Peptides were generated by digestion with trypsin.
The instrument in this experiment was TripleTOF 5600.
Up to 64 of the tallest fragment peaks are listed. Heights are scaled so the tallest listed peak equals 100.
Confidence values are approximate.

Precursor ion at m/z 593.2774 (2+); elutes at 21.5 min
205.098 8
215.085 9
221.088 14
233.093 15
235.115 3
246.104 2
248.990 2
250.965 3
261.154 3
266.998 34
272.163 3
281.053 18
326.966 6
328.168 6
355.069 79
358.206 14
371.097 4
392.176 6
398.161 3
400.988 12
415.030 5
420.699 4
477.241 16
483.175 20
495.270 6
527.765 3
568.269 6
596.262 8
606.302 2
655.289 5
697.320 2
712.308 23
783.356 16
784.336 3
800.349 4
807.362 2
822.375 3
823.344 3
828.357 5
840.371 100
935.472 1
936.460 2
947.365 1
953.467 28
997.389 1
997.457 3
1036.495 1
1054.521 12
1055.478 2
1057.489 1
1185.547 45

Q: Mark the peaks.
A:
| m/z | ion |
|---|---|
| 261.154 | y2 +NK |
| 358.206 | y3 +P |
| 495.270 | y4 +H |
| 655.289 | y5 +C(cam) |
| 712.308 | y6 +G |
| 783.356 | y7 +A |
| 392.176 | y7++ |
| 840.371 | y8 +G |
| 420.699 | y8++ |
| 953.467 | y9 +I |
| 477.241 | y9++ |
| 1054.521 | y10 +T |
| 527.765 | y10++ |
| 233.093 | b2 +MT |
| 828.357 | b8 |
| 823.344 | y8-NH3 |
| 1036.495 | y10-H2O |
| 215.085 | b2-H2O |
| 328.168 | b3-H2O |
| 205.098 | a2 |
| 800.349 | a8 |
| 1185.547 | parent |
| 272.163 | internal-TIG |

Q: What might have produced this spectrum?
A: MTIGAGC(cam)HPNK
Match confidence: 99%

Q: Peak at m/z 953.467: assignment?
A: The identity of the m/z 953.467 peak is y9: the last 9 residues (IGAGCHPNK), charge 1+.

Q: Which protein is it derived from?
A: Filamin A (flna, A0A8C7P4Z3), residues 782 to 792.